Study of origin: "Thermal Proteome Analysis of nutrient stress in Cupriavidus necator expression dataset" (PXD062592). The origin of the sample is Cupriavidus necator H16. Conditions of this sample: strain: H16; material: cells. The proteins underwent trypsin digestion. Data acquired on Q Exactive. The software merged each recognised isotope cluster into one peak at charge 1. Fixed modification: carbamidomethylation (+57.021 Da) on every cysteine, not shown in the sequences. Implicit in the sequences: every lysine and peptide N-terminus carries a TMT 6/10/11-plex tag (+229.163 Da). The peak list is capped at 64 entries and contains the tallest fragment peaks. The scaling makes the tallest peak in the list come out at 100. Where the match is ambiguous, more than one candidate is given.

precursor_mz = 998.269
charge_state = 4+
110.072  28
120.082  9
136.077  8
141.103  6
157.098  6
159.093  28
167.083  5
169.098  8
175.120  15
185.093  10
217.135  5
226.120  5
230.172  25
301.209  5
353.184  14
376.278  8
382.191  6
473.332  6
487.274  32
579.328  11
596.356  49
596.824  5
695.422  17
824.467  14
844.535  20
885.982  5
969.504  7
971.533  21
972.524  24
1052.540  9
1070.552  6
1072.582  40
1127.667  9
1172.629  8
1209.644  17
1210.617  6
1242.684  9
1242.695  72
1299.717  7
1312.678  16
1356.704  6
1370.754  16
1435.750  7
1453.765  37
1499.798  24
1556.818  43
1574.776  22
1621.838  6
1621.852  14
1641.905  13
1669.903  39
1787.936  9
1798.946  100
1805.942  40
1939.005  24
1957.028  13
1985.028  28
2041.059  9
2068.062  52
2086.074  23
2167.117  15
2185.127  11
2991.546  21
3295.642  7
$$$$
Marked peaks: imm(H) at 110.072, imm(F) at 120.082, internal PA-CO at 141.103, internal PS-CO at 157.098, imm(W) at 159.093, internal PS-H2O at 167.083, internal PA at 169.098, y1 at 175.120, internal PS at 185.093, internal PQ at 226.120, intact tag at 230.172, b1 at 301.209, internal PSPA at 353.184, internal PFH at 382.191, b3 at 487.274, y5-NH3 at 579.328, y5 at 596.356, y6 at 695.422, y7 at 824.467, b4 at 844.535, y8 at 971.533, y9 at 1072.582, b6 at 1127.667, y10 at 1209.644, b7 at 1242.684, b8 at 1299.717, y11 at 1356.704, b9 at 1370.754, y12-H2O at 1435.750, y12 at 1453.765, b10 at 1499.798, b11 at 1556.818, y14 at 1621.852, a12 at 1641.905, b12 at 1669.903, y16-H2O at 1787.936, b13 at 1798.946, y16 at 1805.942, a14 at 1957.028, b14 at 1985.028, b15-H2O at 2068.062, b15 at 2086.074, b16-H2O at 2167.117, b16 at 2185.127, b26 at 3295.642
Proposed peptides:
  AADKPWDGAEGLEWTVPSPAPFHTFEVPPQVR 0.99
Modifications: only the fixed ones | Share of listed intensity explained: 77% | Protein: Cytochrome c oxidase subunit 1 (ctaD, Q0KES7) | Neutral mass: 3989.047 Da